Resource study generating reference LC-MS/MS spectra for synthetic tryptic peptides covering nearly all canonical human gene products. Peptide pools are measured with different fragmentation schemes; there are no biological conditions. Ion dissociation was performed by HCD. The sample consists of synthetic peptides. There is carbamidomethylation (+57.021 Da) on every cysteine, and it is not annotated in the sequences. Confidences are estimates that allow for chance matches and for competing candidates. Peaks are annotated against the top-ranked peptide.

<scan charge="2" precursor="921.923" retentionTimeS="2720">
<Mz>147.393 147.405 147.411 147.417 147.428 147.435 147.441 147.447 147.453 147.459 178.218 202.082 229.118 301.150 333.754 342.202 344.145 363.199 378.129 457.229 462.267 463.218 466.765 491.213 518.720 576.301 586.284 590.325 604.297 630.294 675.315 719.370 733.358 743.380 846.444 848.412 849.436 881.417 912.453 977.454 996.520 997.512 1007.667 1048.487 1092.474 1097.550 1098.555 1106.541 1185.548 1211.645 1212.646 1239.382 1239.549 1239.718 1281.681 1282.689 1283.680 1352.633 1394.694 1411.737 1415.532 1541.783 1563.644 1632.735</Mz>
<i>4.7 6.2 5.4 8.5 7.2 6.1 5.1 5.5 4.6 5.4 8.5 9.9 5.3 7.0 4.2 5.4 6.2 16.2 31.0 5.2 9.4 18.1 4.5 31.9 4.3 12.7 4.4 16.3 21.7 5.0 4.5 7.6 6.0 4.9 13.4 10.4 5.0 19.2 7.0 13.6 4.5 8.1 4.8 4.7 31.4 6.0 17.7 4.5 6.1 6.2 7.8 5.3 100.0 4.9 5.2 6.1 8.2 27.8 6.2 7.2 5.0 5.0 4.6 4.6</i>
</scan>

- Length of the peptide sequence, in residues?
  A total of 16 residues.

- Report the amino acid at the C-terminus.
  Arginine [R].

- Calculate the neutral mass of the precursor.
  Multiplying (m/z − 1.00728) by 2 gives a neutral mass of 1841.831 Da.

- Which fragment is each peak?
  229.12 [int DL]; 342.20 [int DLI]; 344.15 [int DDL]; 363.20 [y3]; 378.13 [b3]; 457.23 [int DDLI]; 462.27 [y4]; 463.22 [a4]; 491.21 [b4]; 576.30 [a5]; 586.28 [b5-H2O]; 590.33 [y6]; 604.30 [b5]; 719.37 [y7]; 733.36 [y13^2]; 848.41 [y8]; 977.45 [y9]; 1092.47 [y10]; 1239.55 [y11]; 1352.63 [y12]

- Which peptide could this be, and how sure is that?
  FDDLIFDEEEGAVSTR, probability 0.99

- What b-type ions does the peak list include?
  b3, b4 and b5.

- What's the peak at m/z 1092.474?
  The ion y10 accounts for m/z 1092.474: the last 10 residues (DEEEGAVSTR), charge 1+.